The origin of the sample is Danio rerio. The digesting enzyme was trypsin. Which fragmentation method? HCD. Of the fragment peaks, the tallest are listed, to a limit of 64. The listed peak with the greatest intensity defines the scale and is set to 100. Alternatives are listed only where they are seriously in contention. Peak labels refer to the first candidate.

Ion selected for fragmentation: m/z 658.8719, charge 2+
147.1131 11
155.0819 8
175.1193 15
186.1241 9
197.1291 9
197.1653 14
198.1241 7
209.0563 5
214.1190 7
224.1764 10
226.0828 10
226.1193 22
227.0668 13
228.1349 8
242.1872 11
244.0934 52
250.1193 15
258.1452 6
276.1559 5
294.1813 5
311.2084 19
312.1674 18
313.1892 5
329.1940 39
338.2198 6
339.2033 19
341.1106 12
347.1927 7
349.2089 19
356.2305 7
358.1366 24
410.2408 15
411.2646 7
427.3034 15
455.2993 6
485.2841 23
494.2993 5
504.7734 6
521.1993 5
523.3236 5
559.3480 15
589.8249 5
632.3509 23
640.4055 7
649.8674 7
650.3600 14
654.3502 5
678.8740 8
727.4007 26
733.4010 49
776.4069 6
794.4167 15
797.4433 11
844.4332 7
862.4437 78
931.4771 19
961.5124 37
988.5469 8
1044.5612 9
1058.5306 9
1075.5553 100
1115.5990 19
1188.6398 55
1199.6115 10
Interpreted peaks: y1 = 175.1193 | y3 = 329.1940 | y5 = 485.2841 | y6 = 632.3509 | y7 = 733.4010 | y8 = 862.4437 | y9 = 961.5124 | y10 = 1075.5553 | y11 = 1188.6398 | b2 = 242.1872 | b3 = 356.2305 | b4 = 455.2993 | b9 = 988.5469 | y3-NH3 = 312.1674 | y8-H2O = 844.4332 | y10-NH3 = 1058.5306 | b2-H2O = 224.1764 | b3-H2O = 338.2198 | b3-NH3 = 339.2033 | a4 = 427.3034 | prec-H2O++ = 649.8674 | prec-NH3++ = 650.3600 | int PG = 155.0819 | int NV-CO = 186.1241 | int VP = 197.1291 | int NV = 214.1190 | int LN = 228.1349
Peptide matches:
- KLNVETFGVPGR	very high
Formula: C59H97N17O17; Calculated monoisotopic mass: 1315.7248 Da; Species: Danio rerio; Residues the ladder does not order: G8-V9, P10-G11
Probable co-eluting peptide: DQNYPGAIAIHHPNVAEK [z=3] - y1 = 147.1131 | b2 = 244.0934 | y2 = 276.1559 | y3 = 347.1927 | b3 = 358.1366 | b4 = 521.1993 | y7 = 794.4167 | y8 = 931.4771 | y9 = 1044.5612 | y10 = 1115.5990